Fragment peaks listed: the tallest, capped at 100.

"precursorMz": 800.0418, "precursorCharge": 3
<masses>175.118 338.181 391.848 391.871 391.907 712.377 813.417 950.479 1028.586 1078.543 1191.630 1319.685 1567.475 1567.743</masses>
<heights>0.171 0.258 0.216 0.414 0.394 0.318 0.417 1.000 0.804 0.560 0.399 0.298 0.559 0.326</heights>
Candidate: GTFSDQQWEQLQHTFQVYR (0.90)
Molecular formula: C108H152N30O33
Error: -4.3 ppm
Explained intensity: 56%
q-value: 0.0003
Species: Bos taurus
Neutral mass: 2397.104 Da
Order not shown by the fragments: G1-E9, F15-V17
Ion assignments: y(1) (175.118), y(2) (338.181), y(5) (712.377), y(6) (813.417), y(7) (950.479), y(8) (1078.543), y(9) (1191.630), y(10) (1319.685)

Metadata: The sample was prepared from Bos taurus. Cells incubated 12 h in RPMI with 20% EV-depleted FCS; EV isolated from supernatant by ultracentrifugation, trypsin-digested; nanoLC-MS/MS on Q Exactive HF with Ultimate 3000; label-free quantification in Progenesis QI, Mascot search. Sample conditions: strain: TBL20 (BL20 infected with Theileria annulata Hissar); material: extracellular vesicles from culture supernatant; treatment: Theileria annulata infection; time: 12 hours conditioning; medium: RPMI with 20% EV-depleted fetal calf serum; extract: ultracentrifugation EV pellet, tryptic digest. Protease for the digest: trypsin.